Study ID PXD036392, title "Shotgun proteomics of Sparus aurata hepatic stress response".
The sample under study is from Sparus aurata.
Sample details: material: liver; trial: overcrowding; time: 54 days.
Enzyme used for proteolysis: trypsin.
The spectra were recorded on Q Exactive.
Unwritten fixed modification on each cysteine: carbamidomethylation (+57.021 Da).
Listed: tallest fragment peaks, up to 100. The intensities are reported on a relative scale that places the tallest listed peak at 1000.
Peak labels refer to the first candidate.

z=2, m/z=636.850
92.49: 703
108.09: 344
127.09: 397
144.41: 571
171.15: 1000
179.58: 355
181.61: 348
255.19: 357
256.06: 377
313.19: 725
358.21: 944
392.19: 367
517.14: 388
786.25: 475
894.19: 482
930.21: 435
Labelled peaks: [(171.15, "a2"), (358.21, "y3"), (313.19, "b3")]
Possible identities:
  VVNVVQFEPNK [60%]
Neutral mass: 1271.685 Da